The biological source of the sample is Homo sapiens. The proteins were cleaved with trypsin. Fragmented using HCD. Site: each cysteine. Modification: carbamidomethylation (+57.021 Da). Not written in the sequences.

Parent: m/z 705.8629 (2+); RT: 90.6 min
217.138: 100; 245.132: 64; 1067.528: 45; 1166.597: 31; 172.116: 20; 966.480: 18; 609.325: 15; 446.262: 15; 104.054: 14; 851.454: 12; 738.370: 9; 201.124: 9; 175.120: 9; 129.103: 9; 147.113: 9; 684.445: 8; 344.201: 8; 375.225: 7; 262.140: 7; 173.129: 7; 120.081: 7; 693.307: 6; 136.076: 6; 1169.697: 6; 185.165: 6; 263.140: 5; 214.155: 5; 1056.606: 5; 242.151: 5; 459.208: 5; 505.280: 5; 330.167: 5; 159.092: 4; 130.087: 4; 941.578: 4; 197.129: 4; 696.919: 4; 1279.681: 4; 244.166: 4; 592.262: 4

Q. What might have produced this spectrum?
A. MLVTDLEYALDK
Match confidence: 0.99
Not ruled out: nothing close

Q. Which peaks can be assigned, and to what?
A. y1 (147.113) | y2 (262.140) | y3 (375.225) | y4 (446.262) | y5 (609.325) | y6 (738.370) | y7 (851.454) | y8 (966.480) | y9 (1067.528) | y10 (1166.597) | y11 (1279.681) | b2 (245.132) | b3 (344.201) | y1-H2O (129.103) | y1-NH3 (130.087) | a2 (217.138) | int. VT-CO (173.129) | int. VT (201.124) | int. TDL (330.167) | int. TDLE (459.208) | imm(M) (104.054) | imm(Y) (136.076)
Looks chimeric with: QLLDSGLPSLLVR/2 at m/z 705.92, with y1 (175.120) | b2 (242.151) | y6 (684.445) | y9 (941.578) | y10 (1056.606) | y11 (1169.697)